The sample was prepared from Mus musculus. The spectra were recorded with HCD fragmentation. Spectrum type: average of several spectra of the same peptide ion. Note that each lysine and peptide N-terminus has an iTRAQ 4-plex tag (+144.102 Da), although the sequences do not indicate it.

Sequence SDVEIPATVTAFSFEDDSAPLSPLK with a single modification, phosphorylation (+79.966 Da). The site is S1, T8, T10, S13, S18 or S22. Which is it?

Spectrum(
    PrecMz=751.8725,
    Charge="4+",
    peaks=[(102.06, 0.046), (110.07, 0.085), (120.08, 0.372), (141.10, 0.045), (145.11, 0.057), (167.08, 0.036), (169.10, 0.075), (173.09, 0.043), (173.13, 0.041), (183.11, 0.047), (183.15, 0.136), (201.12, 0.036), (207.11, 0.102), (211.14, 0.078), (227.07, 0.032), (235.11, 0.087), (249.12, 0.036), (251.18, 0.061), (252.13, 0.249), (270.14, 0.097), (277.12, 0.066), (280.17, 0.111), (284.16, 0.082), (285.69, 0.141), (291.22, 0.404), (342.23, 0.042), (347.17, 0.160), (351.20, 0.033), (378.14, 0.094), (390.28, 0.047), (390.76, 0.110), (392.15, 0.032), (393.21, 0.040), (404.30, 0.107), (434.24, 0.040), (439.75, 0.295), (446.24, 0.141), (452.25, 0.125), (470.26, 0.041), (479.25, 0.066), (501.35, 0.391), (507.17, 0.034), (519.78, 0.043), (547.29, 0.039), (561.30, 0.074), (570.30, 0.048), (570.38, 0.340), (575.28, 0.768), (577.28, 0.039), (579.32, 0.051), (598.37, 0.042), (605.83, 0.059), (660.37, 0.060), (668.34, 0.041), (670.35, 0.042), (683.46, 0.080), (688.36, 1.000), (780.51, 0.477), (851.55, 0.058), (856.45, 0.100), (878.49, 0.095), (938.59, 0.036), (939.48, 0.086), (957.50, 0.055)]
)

S22 carries the modification: SDVEIPATVTAFSFEDDSAPLS[+79.9663]PLK. y6^2 at 439.75 and y6 at 878.49 will fit S22 but will not fit S18. Take y6^2 at 439.75 and y6 at 878.49: this evidence fits S22 and not S13. Looking at y6^2 at 439.75 and y6 at 878.49, the match is with S22, not with T10.

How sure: 99%
Peak assignments: 102.06 imm. E | 120.08 imm. F | 141.10 int(PA-CO) | 145.11 intact tag | 169.10 int(PA) | 173.09 int(AT) | 173.13 int(TV-CO) | 183.11 int(TV-H2O) | 183.15 int(IP-CO) | 201.12 int(TV) | 207.11 int(FS-CO) | 211.14 int(IP) | 235.11 int(FS) | 249.12 int(FE-CO) | 251.18 y3^2 | 252.13 int(PAT-H2O) | 270.14 int(PAT) | 277.12 int(FE) | 285.69 y4-H3PO4^2 | 291.22 y1 | 342.23 y5-H3PO4^2 | 347.17 b2 | 378.14 int(PLS[+79.9663]) | 390.76 y6-H3PO4^2 | 392.15 int(FED) | 404.30 y2 | 439.75 y6^2 | 446.24 b3 | 470.26 int(PATVT) | 501.35 y3 | 507.17 int(FEDD) | 547.29 a4 | 570.38 y4-H3PO4 | 575.28 b4 | 660.37 a5 | 670.35 b5-H2O | 683.46 y5-H3PO4 | 688.36 b5 | 780.51 y6-H3PO4 | 851.55 y7-H3PO4 | 856.45 b7 | 878.49 y6 | 938.59 y8-H3PO4 | 939.48 b8-H2O | 957.50 b8